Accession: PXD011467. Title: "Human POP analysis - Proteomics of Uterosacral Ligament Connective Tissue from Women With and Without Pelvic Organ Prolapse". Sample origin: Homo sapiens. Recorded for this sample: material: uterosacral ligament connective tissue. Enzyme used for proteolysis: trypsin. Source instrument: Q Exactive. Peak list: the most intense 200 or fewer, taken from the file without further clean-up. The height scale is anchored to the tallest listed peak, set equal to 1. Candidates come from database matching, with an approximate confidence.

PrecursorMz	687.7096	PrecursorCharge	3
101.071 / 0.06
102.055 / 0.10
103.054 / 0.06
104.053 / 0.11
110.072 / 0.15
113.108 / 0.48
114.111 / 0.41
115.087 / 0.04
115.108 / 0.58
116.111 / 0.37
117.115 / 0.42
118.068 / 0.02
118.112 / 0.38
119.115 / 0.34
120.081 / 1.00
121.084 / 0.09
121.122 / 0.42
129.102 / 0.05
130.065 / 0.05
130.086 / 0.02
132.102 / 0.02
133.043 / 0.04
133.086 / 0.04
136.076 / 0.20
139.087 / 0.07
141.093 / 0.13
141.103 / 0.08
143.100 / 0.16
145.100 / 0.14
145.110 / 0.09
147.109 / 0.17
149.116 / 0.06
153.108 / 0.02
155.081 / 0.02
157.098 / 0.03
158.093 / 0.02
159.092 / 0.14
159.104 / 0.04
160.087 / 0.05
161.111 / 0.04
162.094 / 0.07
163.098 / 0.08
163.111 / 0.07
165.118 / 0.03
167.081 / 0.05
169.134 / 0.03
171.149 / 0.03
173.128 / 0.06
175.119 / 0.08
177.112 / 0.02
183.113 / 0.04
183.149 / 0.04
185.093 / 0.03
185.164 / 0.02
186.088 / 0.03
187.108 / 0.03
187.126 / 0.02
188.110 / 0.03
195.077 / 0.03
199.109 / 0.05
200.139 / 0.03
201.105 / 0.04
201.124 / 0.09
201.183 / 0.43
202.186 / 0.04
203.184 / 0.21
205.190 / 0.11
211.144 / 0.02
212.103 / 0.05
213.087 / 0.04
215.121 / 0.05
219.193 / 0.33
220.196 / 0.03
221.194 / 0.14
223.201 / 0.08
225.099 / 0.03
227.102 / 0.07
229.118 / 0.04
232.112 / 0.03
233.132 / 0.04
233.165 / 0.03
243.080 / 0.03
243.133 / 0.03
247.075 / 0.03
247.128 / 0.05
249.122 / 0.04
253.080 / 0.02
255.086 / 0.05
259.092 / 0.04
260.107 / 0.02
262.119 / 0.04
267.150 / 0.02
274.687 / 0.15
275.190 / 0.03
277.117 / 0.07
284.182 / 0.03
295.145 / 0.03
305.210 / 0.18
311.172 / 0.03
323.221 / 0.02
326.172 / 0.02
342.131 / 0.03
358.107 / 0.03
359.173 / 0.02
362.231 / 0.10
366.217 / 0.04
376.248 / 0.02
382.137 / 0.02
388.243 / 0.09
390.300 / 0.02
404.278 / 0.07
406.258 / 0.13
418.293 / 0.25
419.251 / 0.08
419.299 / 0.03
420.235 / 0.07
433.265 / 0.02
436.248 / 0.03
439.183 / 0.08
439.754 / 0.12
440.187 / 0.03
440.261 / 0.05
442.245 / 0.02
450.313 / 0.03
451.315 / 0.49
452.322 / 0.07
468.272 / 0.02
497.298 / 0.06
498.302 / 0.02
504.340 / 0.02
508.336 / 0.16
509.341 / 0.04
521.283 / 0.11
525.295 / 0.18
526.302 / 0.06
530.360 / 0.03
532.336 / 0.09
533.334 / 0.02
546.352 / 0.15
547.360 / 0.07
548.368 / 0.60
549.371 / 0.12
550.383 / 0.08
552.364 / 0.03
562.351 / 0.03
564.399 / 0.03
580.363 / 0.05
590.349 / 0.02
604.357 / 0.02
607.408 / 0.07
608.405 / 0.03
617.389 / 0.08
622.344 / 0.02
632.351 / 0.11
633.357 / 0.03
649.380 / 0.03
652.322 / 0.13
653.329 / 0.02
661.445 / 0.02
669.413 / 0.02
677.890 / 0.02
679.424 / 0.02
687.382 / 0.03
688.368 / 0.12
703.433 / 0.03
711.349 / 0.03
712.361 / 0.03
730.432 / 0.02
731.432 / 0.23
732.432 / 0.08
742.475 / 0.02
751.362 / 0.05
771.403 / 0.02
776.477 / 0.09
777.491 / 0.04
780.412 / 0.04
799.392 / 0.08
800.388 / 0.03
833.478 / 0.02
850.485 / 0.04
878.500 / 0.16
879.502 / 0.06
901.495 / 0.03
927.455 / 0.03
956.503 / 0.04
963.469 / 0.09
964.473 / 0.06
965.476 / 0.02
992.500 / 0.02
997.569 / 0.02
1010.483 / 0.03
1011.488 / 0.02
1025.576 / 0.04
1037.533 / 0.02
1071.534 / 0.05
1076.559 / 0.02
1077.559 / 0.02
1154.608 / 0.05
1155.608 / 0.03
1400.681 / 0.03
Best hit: (+304.21)-LQANFFEMDIPK(+304.21) (very high, 99%)
Elemental formula: C81[13C]14H149N21[15N]2O25S
Calculated monoisotopic mass: 2060.1226 Da
Share of listed intensity explained: 40%
Source protein: Protein argonaute-2 (AGO2, Q9UKV8)
Species: Homo sapiens
Matched peaks: 548.368 = y2, 115.108 = tag reporter, 451.315 = y1, 113.108 = tag reporter, 117.115 = tag reporter, 121.122 = tag reporter, 114.111 = tag reporter, 118.112 = tag reporter, 116.111 = tag reporter, 119.115 = tag reporter, 418.293 = b1, 731.432 = b4, 305.210 = tag ion, 878.500 = b5, 546.352 = b2, 274.687 = y2^2+, 549.371 = y2 13C, 104.053 = immonium M, 102.055 = immonium E, 776.477 = y4, 617.389 = b3, 732.432 = b4 13C, 452.322 = y1 13C, 547.360 = b2 13C, 101.071 = immonium Q, 879.502 = b5 13C, 1154.608 = b7, 1025.576 = b6, 1400.681 = b9, 703.433 = a4, 275.190 = y2^2+ 13C, 1155.608 = b7 13C, 530.360 = y2-H2O, 419.299 = b1 13C, 997.569 = a6, 326.172 = internal DIP, 390.300 = a1, 661.445 = y3